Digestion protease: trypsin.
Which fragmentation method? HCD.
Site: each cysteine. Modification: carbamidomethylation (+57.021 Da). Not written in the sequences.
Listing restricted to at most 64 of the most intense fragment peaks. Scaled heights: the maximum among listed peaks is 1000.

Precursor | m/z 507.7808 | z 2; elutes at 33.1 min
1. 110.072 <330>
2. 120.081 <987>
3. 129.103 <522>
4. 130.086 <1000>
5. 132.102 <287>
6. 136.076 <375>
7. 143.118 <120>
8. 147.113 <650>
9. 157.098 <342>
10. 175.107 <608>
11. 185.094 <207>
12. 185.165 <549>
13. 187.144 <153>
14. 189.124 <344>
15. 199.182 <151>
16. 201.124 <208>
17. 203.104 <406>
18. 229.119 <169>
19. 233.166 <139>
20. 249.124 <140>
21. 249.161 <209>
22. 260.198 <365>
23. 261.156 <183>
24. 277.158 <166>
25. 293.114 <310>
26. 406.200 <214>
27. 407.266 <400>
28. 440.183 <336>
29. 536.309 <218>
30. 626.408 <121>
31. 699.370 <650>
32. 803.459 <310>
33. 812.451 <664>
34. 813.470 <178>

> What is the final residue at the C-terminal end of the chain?
Lysine [K].

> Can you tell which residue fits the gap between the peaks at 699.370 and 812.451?
Taking the difference yields 113.081, in agreement with leucine or isoleucine (L/I), residue mass 113.084.

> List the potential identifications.
TTIYEFLK (prob. 0.99)

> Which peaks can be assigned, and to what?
{"imm F": 120.081, "y1-H2O": 129.103, "y1-NH3": 130.086, "imm Y": 136.076, "y1": 147.113, "a2": 175.107, "b2-H2O": 185.094, "b2": 203.104, "int(IY-CO)": 249.161, "y2": 260.198, "int(IY)": 277.158, "int(YE)": 293.114, "int(IYE)": 406.200, "y3": 407.266, "int(YEF)": 440.183, "y4": 536.309, "y5": 699.370, "y6": 812.451}